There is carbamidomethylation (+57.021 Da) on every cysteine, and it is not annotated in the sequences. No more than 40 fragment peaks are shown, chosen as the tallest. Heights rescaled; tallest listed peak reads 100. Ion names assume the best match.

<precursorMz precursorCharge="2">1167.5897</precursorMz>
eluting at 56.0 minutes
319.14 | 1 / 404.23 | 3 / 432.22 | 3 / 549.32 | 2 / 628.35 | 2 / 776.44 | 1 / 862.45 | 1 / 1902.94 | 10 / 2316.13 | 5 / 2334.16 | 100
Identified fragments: b3 = 319.14 | a4 = 404.23 | b4 = 432.22 | y4 = 549.32 | b6 = 628.35 | y6 = 776.44 | b8 = 862.45 | y17 = 1902.94 | p = 2334.16
Hits:
1. FGNIPVSFNSGSTSYNINLFR, probability 90%
Modified residues: none | Explained intensity: 96% | Species: Chryseobacterium nematophagum | Measured neutral mass: 2333.165 Da | Residues the ladder does not order: F1-N3, P5-V6, S7-F8, N9-Y15, N16-I17, N18-R21

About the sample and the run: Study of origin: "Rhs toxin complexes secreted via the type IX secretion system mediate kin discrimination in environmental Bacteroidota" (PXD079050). Sampled organism(s): Chryseobacterium nematophagum. Overnight culture supernatants were filtered and proteins precipitated with TCA, then digested with trypsin by FASP. Peptides were run by nanoLC on a C18 Aurora column coupled to a timsTOF HT in DDA-PASEF mode. Experimental condition: material: culture supernatant (secreted proteins); genotype: wild type; time: overnight culture; extract: TCA precipitation. The digestion used trypsin. Instrument | timsTOF HT.